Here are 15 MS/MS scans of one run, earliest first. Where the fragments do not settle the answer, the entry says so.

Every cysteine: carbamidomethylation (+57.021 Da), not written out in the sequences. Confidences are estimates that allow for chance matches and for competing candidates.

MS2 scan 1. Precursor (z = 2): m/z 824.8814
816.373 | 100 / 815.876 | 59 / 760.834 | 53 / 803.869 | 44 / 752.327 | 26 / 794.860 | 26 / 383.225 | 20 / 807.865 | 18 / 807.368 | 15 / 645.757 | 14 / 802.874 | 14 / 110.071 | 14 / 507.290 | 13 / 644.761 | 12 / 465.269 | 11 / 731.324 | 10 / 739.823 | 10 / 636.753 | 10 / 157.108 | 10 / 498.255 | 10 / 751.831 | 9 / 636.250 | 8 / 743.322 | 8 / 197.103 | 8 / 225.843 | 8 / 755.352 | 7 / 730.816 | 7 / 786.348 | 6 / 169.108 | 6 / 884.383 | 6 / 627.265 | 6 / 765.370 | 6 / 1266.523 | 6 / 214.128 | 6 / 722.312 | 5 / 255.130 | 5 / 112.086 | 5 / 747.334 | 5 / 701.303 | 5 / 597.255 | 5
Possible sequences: {"RGHREEEQEDLTK with a sodium ion in place of a proton (+21.982 Da); the site is not settled": "90%"}
Identified fragments:
imm. H 110.071
imm. R-NH3 112.086
b2-NH3 197.103
b2 214.128
y4 498.255
b4 507.290
b10-NH3++ 636.250
b10-NH3++ iso1 636.753
b10++ 644.761
b11++ 701.303
b12-NH3++ 743.322
b12++ 751.831
y6 755.352
b6 765.370
p-H2O++ 815.876
p-NH3++ 816.373
y7 884.383

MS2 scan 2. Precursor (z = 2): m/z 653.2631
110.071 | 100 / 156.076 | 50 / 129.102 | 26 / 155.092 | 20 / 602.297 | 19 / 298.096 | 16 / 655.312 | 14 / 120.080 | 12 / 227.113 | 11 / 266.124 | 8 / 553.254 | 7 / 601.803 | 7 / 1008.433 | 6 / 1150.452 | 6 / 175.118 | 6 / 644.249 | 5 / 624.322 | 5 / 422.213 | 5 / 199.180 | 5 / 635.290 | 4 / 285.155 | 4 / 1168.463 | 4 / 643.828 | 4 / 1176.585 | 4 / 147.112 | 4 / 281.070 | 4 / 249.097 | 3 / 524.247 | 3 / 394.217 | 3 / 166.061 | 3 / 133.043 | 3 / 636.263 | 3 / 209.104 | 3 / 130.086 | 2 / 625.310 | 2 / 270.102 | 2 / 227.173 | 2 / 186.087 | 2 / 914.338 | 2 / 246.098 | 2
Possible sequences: {"HCSTGSGSASFAH": "70%"}
Identified fragments:
imm. H 110.071
imm. F 120.080
imm. C(cam) 133.043
y1 156.076
y2-H2O 209.104
y2 227.113
a2 270.102
b2 298.096
b10-H2O 914.338
y11 1008.433
b12 1150.452
y12 1168.463

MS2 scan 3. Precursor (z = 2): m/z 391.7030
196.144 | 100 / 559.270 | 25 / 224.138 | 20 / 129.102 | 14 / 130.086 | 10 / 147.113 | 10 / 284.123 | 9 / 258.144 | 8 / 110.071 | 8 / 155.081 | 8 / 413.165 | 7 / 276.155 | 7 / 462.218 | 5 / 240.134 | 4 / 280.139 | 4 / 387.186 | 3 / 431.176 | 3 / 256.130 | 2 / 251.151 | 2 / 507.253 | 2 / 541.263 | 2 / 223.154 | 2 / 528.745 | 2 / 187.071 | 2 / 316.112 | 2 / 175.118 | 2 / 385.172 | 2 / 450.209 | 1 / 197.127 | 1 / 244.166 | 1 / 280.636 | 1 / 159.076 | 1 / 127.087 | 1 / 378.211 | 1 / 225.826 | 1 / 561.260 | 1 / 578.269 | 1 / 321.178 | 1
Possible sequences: no peptide assigned

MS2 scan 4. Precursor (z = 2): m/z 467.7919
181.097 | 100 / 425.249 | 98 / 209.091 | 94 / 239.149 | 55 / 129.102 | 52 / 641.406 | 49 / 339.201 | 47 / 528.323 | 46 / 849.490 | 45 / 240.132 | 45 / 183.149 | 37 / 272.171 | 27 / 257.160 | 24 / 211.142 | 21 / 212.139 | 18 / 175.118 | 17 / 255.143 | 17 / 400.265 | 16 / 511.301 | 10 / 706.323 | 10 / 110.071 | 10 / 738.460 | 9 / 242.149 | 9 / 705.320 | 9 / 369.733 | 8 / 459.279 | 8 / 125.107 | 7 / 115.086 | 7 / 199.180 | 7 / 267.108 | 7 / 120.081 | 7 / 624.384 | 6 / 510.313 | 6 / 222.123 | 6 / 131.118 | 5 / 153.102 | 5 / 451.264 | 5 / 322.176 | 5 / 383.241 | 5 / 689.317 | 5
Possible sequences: {"IT(-h2o)PIQKPR": "90%"}
Theoretical neutral mass: 933.5760 Da
Share of listed intensity explained: 28%
Stretches of unproven order: I1-T2
Identified fragments:
y1 175.118
y2-NH3 255.143
y2 272.171
internal PIQ 339.201
y6++ 369.733
y3-NH3 383.241
y3 400.265
p-NH3++ 459.279
y4-H2O 510.313
y4-NH3 511.301
y4 528.323
y5-NH3 624.384
y5 641.406
y6 738.460

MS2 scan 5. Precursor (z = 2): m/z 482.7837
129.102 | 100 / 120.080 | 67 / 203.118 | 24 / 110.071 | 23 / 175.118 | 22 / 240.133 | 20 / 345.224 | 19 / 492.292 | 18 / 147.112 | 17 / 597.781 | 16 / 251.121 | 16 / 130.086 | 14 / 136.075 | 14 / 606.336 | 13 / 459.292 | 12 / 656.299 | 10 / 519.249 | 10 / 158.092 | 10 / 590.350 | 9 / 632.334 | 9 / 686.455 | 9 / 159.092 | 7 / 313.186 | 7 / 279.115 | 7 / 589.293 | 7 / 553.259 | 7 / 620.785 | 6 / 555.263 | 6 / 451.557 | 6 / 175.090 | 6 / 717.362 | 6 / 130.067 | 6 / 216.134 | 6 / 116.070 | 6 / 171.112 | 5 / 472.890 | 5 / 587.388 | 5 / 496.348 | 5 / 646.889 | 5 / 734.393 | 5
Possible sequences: {"FMVKPSKK": "80%"}
Identified fragments:
imm. F 120.080
y1-H2O 129.102
y1-NH3 130.086
y1 147.112
a2 251.121
b2 279.115
internal KPS 313.186
y4 459.292
y5 587.388
y6 686.455

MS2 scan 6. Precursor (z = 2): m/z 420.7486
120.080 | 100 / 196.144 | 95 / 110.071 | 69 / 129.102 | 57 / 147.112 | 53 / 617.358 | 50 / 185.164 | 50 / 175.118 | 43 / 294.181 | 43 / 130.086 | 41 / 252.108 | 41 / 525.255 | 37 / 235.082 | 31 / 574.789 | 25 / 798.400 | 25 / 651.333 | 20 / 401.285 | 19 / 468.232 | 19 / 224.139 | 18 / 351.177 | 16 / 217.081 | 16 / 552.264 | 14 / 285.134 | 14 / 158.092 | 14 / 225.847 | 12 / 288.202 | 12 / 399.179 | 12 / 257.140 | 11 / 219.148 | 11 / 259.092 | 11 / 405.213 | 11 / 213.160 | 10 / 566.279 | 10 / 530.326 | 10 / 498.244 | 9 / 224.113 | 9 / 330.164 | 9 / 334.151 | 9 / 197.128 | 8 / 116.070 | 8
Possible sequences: unknown

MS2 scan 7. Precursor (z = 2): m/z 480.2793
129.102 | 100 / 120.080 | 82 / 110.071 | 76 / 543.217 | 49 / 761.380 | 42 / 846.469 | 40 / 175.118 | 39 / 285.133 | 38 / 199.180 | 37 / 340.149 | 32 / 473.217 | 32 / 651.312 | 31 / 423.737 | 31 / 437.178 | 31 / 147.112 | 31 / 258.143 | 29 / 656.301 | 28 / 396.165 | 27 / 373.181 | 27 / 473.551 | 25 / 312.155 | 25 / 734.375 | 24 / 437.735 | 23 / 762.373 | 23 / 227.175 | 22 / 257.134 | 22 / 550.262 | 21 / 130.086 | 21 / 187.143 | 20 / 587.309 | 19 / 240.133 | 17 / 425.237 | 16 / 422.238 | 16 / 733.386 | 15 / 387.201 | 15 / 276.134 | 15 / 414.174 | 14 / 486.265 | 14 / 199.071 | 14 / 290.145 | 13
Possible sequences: {"LIS(-h2o)ELFQK": "50%", "LISE(-h2o)LFQK": "35%"}
The fragments leave the site open.
Identified fragments, taking the likeliest candidate:
imm. F 120.080
y1-H2O 129.102
y1-NH3 130.086
y1 147.112
a2 199.180
b2 227.175
y2-NH3 258.143
internal IS(-h2o)E 312.155
y3 422.238
y7++ 423.737
b4 425.237
y6 733.386
y7 846.469

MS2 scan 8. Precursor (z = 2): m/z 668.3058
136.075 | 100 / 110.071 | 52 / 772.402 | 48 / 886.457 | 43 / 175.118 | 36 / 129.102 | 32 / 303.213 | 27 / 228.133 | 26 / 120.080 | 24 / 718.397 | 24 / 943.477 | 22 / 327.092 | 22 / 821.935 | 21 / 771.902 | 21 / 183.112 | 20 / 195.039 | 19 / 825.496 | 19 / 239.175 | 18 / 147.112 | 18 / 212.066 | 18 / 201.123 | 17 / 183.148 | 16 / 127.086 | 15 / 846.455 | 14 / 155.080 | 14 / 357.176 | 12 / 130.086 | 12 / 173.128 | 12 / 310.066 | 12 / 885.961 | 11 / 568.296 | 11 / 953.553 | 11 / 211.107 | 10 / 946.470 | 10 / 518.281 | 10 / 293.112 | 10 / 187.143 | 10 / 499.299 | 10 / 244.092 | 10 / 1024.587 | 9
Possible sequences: {"N(-nh3)NDYQSIEELK": "35%", "NN(-nh3)DYQSIEELK": "35%"}
The fragments leave the site open.
Identified fragments, taking the likeliest candidate:
y1-H2O 129.102
y1-NH3 130.086
imm. Y 136.075
y1 147.112
b2-NH3 195.039
b2 212.066
b3-NH3 310.066
b3 327.092
y4 518.281
y6 718.397
y7 846.455

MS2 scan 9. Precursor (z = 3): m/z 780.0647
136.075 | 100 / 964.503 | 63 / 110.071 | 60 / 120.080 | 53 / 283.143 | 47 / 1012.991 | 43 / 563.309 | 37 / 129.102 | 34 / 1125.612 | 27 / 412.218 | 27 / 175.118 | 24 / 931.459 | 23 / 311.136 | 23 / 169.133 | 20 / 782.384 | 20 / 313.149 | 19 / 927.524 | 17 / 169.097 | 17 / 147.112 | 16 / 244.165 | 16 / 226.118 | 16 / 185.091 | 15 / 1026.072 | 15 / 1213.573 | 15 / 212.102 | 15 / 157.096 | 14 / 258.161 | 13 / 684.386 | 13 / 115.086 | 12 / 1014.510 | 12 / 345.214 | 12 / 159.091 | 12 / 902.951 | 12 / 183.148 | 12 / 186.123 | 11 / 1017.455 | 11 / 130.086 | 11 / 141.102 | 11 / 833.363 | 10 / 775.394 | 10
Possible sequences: {"LTKDMDEPSPVPNVEEVTLPK": "90%"}
Theoretical neutral mass: 2337.1774 Da
Share of listed intensity explained: 19%
Stretches of unproven order: L1-E7, P8-S9, P10-V11, P12-L19
Identified fragments:
y1-H2O 129.102
y1-NH3 130.086
y1 147.112
y2 244.165
y10++ 563.309
b7 833.363
b9 1017.455
y10 1125.612
b11 1213.573

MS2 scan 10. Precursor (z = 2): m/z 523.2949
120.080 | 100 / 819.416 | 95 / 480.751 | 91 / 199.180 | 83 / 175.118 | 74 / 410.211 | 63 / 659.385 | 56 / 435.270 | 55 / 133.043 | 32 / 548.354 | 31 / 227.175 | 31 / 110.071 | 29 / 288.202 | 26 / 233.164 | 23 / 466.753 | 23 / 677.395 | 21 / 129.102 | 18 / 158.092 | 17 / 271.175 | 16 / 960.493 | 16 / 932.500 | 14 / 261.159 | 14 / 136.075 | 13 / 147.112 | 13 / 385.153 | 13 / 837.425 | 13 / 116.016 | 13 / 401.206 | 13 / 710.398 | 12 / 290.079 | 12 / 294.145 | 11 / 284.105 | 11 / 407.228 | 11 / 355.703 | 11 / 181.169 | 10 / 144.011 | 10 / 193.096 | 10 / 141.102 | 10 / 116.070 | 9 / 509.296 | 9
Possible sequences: {"LLCE(-h2o)LFIR": "90%"}
Theoretical neutral mass: 1044.5790 Da
Share of listed intensity explained: 69%
Stretches of unproven order: none
Identified fragments:
imm. F 120.080
imm. C(cam) 133.043
y1-NH3 158.092
y1 175.118
a2 199.180
b2 227.175
internal LF-CO 233.164
internal LF 261.159
y2-NH3 271.175
y2 288.202
internal LCE(-h2o) 385.153
y6-H2O++ 401.206
y6++ 410.211
y3 435.270
y7++ 466.753
y4 548.354
y5 659.385
y6 819.416
y7 932.500

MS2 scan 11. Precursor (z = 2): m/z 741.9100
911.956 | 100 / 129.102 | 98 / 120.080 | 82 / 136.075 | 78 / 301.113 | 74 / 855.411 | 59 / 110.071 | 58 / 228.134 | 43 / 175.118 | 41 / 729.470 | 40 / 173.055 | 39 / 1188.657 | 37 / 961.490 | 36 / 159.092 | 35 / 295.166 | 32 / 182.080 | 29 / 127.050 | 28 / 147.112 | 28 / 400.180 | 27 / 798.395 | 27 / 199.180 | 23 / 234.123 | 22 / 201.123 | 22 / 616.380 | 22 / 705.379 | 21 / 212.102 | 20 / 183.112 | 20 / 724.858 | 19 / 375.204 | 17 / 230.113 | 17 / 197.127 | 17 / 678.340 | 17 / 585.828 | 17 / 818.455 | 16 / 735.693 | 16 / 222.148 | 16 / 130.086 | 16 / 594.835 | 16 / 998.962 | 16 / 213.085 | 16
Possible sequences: {"KLNFLITQTELY": "75%"}
Identified fragments:
imm. F 120.080
imm. Y 136.075
y1 182.080
y2 295.166
internal LNF 375.204
b10-H2O++ 585.828
b10++ 594.835
b5 616.380
b6 729.470
b10 1188.657

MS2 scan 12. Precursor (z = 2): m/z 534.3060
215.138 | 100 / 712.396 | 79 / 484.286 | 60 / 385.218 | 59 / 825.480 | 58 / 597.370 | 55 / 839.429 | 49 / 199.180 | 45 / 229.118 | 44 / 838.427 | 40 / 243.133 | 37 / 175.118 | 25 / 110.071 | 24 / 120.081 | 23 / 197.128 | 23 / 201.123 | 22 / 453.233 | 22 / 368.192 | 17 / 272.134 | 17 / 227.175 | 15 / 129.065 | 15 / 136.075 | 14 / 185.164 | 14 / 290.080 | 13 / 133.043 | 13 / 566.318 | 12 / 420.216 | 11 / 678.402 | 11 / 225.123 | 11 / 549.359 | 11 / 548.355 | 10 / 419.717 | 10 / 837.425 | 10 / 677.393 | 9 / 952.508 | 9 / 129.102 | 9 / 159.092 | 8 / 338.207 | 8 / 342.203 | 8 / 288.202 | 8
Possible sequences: {"EIIDLVLD(-h2o)R": "90%"}
Theoretical neutral mass: 1066.6023 Da
Share of listed intensity explained: 68%
Stretches of unproven order: E1-I2
Identified fragments:
y1 175.118
internal II-CO 199.180
internal ID-CO 201.123
a2 215.138
b2-H2O 225.123
internal II 227.175
internal ID 229.118
b2 243.133
y2 272.134
b3-H2O 338.207
internal IID 342.203
y3-NH3 368.192
y3 385.218
b4-H2O 453.233
y4 484.286
b5-H2O 566.318
y5 597.370
y6 712.396
y7 825.480

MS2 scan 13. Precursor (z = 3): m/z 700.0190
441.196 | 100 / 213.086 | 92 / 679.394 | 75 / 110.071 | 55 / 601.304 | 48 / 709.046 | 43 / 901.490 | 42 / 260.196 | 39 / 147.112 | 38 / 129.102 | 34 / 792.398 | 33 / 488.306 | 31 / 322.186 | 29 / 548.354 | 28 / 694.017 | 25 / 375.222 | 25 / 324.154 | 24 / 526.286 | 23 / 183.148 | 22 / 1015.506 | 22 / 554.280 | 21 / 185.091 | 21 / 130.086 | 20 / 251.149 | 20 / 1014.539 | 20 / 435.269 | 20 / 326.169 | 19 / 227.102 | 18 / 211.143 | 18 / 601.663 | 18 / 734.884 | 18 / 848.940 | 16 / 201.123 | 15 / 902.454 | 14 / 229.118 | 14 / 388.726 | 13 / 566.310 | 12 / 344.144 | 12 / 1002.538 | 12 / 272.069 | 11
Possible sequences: {"QCLLN(deam)GAPELAADWLNRR": "60%"}
Identified fragments:
b2-NH3 272.069
p-H2O+++ 694.017
y13++ 734.884
y14++ 792.398
y15++ 848.940

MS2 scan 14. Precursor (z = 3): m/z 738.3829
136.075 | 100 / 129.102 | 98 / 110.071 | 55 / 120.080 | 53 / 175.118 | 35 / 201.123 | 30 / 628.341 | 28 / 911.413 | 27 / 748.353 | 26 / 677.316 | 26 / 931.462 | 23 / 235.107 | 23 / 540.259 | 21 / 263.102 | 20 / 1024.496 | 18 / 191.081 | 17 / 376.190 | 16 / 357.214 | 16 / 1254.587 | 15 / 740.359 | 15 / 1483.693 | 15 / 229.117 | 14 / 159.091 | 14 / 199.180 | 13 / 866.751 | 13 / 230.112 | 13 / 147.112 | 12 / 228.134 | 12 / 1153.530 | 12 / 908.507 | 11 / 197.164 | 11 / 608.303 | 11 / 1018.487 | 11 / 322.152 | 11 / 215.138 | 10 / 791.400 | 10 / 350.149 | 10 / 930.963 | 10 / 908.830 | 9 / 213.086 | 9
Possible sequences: {"KLN(deam)FLITQTELYAHFMSR": "95%"}
Theoretical neutral mass: 2212.1351 Da
Share of listed intensity explained: 59%
Stretches of unproven order: K1-N3, F4-I6, T7-Q8, F15-S17
Identified fragments:
imm. H 110.071
imm. F 120.080
imm. Y 136.075
y1 175.118
internal LN(deam)-CO 201.123
internal IT 215.138
internal LN(deam) 229.117
internal TQ 230.112
internal YA 235.107
internal N(deam)F 263.102
b3 357.214
y4 540.259
y5 677.316
y6 748.353
y7 911.413
y8 1024.496
y9 1153.530
y10 1254.587
y12 1483.693

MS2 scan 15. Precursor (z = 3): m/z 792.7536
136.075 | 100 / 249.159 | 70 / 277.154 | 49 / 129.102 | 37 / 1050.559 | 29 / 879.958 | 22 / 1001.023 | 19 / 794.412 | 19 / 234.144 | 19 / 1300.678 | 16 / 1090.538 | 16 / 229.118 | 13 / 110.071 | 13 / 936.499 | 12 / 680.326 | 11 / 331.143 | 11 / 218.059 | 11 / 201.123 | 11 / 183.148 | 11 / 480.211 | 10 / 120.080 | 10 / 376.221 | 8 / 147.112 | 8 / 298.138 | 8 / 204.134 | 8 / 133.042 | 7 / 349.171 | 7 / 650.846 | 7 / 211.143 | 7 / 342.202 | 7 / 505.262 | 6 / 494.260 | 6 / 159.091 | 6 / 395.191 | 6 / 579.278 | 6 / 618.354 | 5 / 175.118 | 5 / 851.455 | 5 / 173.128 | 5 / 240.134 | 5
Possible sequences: {"LYDILGVPPGASENELK(carb)KAYR": "15%", "LYDILGVPPGASENELKK(carb)AYR": "10%"}
The fragments leave the site open.
Identified fragments, taking the likeliest candidate:
imm. Y 136.075
y1 175.118
internal DI-CO 201.123
internal DI 229.118
a2 249.159
b2 277.154
internal DIL 342.202
b4 505.262
b5 618.354
y15++ 851.455
y16++ 879.958
y17++ 936.499
y19++ 1050.559

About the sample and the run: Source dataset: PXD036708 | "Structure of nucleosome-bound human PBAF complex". Sample source (organism): Homo sapiens. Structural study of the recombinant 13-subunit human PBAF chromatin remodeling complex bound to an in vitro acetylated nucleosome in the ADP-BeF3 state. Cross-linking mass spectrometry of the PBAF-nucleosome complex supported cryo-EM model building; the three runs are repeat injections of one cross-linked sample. Sample conditions: strain: Expi293F; material: purified recombinant PBAF complex bound to acetylated nucleosome; treatment: DSS cross-linking with ADP-BeF3. The proteins were cleaved with trypsin. The fragmentation method was HCD, and the measurements were made on Q Exactive.